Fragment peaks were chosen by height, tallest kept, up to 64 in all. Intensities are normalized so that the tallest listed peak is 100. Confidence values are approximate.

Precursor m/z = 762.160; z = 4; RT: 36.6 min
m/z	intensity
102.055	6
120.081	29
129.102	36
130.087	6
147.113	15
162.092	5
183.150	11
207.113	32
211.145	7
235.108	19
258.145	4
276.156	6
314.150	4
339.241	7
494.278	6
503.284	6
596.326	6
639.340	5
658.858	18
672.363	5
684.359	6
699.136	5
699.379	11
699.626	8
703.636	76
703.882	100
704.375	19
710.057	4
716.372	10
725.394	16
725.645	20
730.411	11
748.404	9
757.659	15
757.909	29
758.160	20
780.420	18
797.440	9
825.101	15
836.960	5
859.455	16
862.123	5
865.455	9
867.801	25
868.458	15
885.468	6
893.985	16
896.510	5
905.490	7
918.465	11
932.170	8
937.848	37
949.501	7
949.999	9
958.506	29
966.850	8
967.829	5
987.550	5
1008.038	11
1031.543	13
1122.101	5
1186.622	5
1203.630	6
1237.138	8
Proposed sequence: FSPLKTEDLVENLKDISEKENLNLEK
Reliability: 0.99
Modified residues: none
Formula: C134H221N33O47
Theoretical neutral mass: 3044.5918 Da
Bond coverage: 22 of 25
Protein's organism: Methanococcus maripaludis
Measured neutral mass: 3044.611 Da
Order taken from the database: S17-E18, N21-L22, N23-L24
Annotation: 703.882: y24^4 iso1; 703.636: y24^4; 937.848: y24^3; 129.102: y1-18; 207.113: a2; 757.909: precursor-18^4 iso1; 120.081: imm(F); 958.506: y16^2; 867.801: y22^3; 725.645: y25^4 iso1; 758.160: precursor-18^4 iso2; 235.108: b2; 658.858: y11^2; 780.420: y13^2; 893.985: y15^2; 725.394: y25^4; 859.455: y7; 825.101: y21^3; 757.659: precursor-18^4; 147.113: y1; 1031.543: b9; 183.150: internal-PL-28; 918.465: b8; 1008.038: y17^2; 730.411: y6; 716.372: y12^2; 865.455: b15^2; 748.404: y19^3; 949.999: y16-17^2; 966.850: y25^3; 1237.138: y21^2; 905.490: y23^3; 339.241: internal-PLK; 949.501: y16-18^2; 211.145: internal-PL; 494.278: y8^2; 130.087: y1-17; 276.156: y2; 102.055: imm(E); 885.468: y15-17^2; 596.326: y15^3; 1203.630: y10; 684.359: internal-PLKTED; 503.284: y4; 672.363: y17^3; 836.960: y14^2; 639.340: y16^3; 1122.101: y19^2; 987.550: y8; 1186.622: y20^2; 258.145: y2-18; 314.150: b3-18; 710.057: y18^3

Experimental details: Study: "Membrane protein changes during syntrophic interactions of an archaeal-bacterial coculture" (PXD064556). Species in the dataset: Nitratidesulfovibrio vulgaris str. Hildenborough and Methanococcus maripaludis S2. Sample details: treatment: monoculture; material: whole cells; medium: CCMA medium, anaerobic, 37 °C; time: stationary phase. The peptides result from digestion with trypsin. The peptide ions were fragmented by HCD; the mass spectrometer was Orbitrap Exploris 480.